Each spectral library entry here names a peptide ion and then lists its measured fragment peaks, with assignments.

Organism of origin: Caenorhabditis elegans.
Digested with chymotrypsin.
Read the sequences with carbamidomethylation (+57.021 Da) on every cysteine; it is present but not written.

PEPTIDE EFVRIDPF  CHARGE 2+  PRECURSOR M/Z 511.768
102.055; 2 a1
112.087; 3 immonium R-NH3
120.081; 24 immonium F
129.102; 4
132.102; 5
143.118; 5
166.086; 5 y1
169.134; 3
171.113; 2
183.149; 2
185.092; 4 internal DP-CO
187.144; 11
201.124; 2 internal ID-CO
213.087; 5 internal DP
217.134; 2
229.118; 4 internal ID
231.113; 17
233.165; 3
239.150; 9
245.187; 3
249.124; 25 a2
259.108; 4 b2-H2O
263.139; 77 y2
277.119; 5 b2
287.099; 2
330.181; 4
343.130; 4
358.177; 4 b3-H2O
368.194; 5
378.168; 4 y3
385.220; 35 internal RID
466.201; 2
467.263; 2
484.288; 21 internal VRID
497.251; 3
514.278; 44 b4-H2O
514.321; 2
521.156; 2
532.289; 13 b4
538.185; 3
567.328; 2
582.213; 2
599.366; 10
606.248; 9
617.379; 4 a5
627.363; 8 b5-H2O
631.357; 9
644.389; 7
645.372; 3 b5
647.352; 11 y5
654.410; 3
662.402; 2
670.405; 19
688.415; 10
691.263; 2
696.383; 4
742.390; 100 b6-H2O
746.421; 18 y6
751.460; 2
760.400; 48 b6
776.356; 3
839.443; 6 b7-H2O
857.451; 4 b7
893.493; 3 y7
Confidence: 0.99

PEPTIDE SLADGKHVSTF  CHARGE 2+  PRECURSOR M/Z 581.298
110.071; 2 immonium H
120.081; 5 immonium F
129.102; 6
143.118; 2
159.077; 2
161.092; 3 internal ST-CO
166.086; 11 y1
171.113; 3
173.129; 100 a2
185.129; 2 internal LA
189.087; 6 internal ST
201.124; 33 b2
209.140; 4 internal HV-CO
212.103; 2
231.124; 11
237.135; 9 internal HV
242.150; 2
246.109; 3
249.124; 7 y2-H2O
267.134; 12 y2
272.161; 5 b3
276.065; 4
292.130; 2
305.173; 2
306.146; 3
315.166; 2
318.145; 2
354.176; 2
377.113; 4
377.183; 2
388.211; 2 y7++
393.177; 5
420.200; 5
422.252; 5 internal GKHV
438.210; 2 internal DGKH
448.235; 2 b9++
491.237; 15
509.247; 4
509.284; 4
563.287; 2
572.292; 2 precursor-H2O++
590.296; 11 y5
608.316; 18
624.312; 3
677.339; 3
691.353; 12 b7-H2O
695.348; 9
707.350; 2
709.365; 3 b7
725.360; 2
760.378; 2
775.410; 7 y7
778.385; 4
780.433; 2 a8
796.396; 7
808.431; 6 b8
872.426; 2 y8-H2O
877.455; 2 b9-H2O
890.437; 8 y8
895.463; 3 b9
925.452; 2
943.464; 3 y9-H2O
961.475; 21 y9
1073.550; 7
Confidence: 0.99

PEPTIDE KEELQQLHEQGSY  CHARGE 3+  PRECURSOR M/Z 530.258
136.076; 91 immonium Y
147.044; 7
147.077; 6
165.055; 67
166.086; 15
182.081; 98 y1
188.071; 8
203.103; 6
223.108; 7
229.155; 100
231.098; 25
240.098; 11
240.135; 17 b2-H2O
242.150; 6 internal LQ
251.151; 7 internal LH
252.109; 18
258.145; 7 b2
267.109; 13 internal HE
269.114; 17 y2
277.119; 5
300.192; 21
302.135; 8
308.125; 5 y3-H2O
365.194; 9
369.177; 7 b3-H2O
387.188; 11 b3
452.189; 6 internal HEQG
472.277; 5 a4
500.272; 15 b4
508.253; 6 internal QLHE
517.299; 9
521.211; 9
609.274; 6
611.306; 5 b5-NH3
619.285; 6
628.332; 12 b5
636.310; 5
739.364; 8 b6-NH3
741.387; 6
749.394; 7
756.389; 11 b6
813.464; 7
841.472; 10
851.403; 10
852.446; 8 b7-NH3
869.473; 26 b7
878.439; 8
978.537; 17 a8
979.469; 8
989.508; 7 b8-NH3
1006.522; 10
1006.533; 19 b8
1093.505; 9
1107.581; 7 a9
1118.552; 7 b9-NH3
1135.565; 8
1135.577; 25 b9
1152.602; 15
1222.547; 7
1246.616; 5 b10-NH3
1263.634; 15 b10
1303.626; 8 b11-NH3
1320.657; 21 b11
1389.678; 7 b12-H2O
Confidence: 0.99

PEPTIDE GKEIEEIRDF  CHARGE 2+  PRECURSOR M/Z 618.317
120.081; 3 immonium F
129.102; 73
136.076; 3
139.087; 3
141.102; 5
166.061; 4
169.097; 10 b2-NH3
186.124; 49 b2
188.071; 3
195.113; 6
197.129; 5
205.097; 6
213.124; 3
215.139; 9 internal EI-CO
223.156; 3
225.124; 3 internal EI-H2O
234.124; 5
240.134; 4
243.134; 5 internal EI
244.166; 2
251.151; 18
253.166; 5
257.113; 3
259.093; 6 internal EE
262.119; 4
268.130; 2
280.130; 7
286.140; 8
297.156; 26 b3-H2O
315.167; 37 b3
372.178; 5 internal EIE
399.226; 4
400.256; 5 a4
403.230; 3
414.214; 6
416.193; 2
420.188; 5 y3-NH3
426.200; 2
428.251; 6 b4
437.215; 12 y3
501.220; 5 internal EIEE
505.220; 2
528.277; 2 internal EEIR
535.779; 4 b9++
544.784; 2
550.299; 32 y4
641.362; 3
643.306; 3
661.320; 8
679.342; 32 y5
756.388; 5
770.405; 6
774.401; 10
788.412; 2
790.375; 7 y6-H2O
808.385; 71 y6
885.434; 8
903.444; 10
921.469; 86 y7
1032.500; 23 y8-H2O
1050.510; 100 y8
1060.496; 3
1178.606; 4 y9
1217.620; 3
Confidence: 0.99